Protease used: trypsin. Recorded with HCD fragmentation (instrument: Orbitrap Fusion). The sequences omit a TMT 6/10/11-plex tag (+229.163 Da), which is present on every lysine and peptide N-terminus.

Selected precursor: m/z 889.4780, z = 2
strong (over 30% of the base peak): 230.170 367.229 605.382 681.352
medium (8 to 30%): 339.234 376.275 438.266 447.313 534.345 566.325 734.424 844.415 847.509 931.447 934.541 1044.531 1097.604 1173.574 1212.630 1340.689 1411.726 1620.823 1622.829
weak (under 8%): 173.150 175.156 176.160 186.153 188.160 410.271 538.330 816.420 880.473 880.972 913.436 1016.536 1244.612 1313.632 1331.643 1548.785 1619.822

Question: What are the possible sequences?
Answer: HAQDYSLEASAK, probability 0.99

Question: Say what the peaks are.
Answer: 230.170 is tag ion | 339.234 is a1 | 367.229 is b1 | 376.275 is y1 | 410.271 is a2 | 438.266 is b2 | 447.313 is y2 | 534.345 is y3 | 538.330 is a3 | 566.325 is b3 | 605.382 is y4 | 681.352 is b4 | 734.424 is y5 | 816.420 is a5 | 844.415 is b5 | 847.509 is y6 | 880.473 is precursor-H2O++ | 880.972 is precursor-NH3++ | 913.436 is b6-H2O | 931.447 is b6 | 934.541 is y7 | 1016.536 is a7 | 1044.531 is b7 | 1097.604 is y8 | 1173.574 is b8 | 1212.630 is y9 | 1244.612 is b9 | 1313.632 is b10-H2O | 1331.643 is b10 | 1340.689 is y10 | 1411.726 is y11

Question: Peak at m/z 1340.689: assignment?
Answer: The peak at m/z 1340.689 is y10: the last 10 residues (QDYSLEASAK), charge 1+.

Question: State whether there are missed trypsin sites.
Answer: No missed sites.